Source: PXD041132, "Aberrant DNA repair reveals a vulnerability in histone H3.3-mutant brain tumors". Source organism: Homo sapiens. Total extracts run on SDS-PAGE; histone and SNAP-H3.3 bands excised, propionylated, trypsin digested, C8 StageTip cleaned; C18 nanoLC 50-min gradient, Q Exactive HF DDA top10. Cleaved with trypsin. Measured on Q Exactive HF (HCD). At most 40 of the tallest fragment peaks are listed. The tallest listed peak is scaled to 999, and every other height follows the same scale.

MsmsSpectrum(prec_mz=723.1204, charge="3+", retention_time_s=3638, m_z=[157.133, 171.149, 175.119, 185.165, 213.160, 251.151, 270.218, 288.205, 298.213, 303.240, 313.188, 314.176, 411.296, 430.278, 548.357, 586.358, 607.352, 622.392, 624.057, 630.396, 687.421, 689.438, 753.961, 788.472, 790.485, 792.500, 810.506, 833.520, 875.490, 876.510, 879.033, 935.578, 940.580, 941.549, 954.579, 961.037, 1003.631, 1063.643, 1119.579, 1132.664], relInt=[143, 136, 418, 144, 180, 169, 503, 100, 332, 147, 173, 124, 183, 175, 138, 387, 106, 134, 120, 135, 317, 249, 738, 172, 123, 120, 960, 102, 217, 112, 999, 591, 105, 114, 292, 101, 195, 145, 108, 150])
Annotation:
175.119 y1 +R
288.205 y2 +I
689.438 y11++
753.961 y12++ +E
810.506 y13++ +L
879.033 y14++ +H
586.358 y14+++
935.578 y15++ +I
624.057 y15+++
298.213 b2 +K[+56.0262]L
411.296 b3 +I
548.357 b4 +H
790.485 b6 +LE
940.580 b15++
1063.643 y9-NH3
157.133 a1
270.218 a2
251.151 int(IH)
Proposed peptide: K[+56.0262]LIHLEIK[+56.0262]PAIRNQIIR, uncertain, 40%
Neutral mass: 2166.339 Da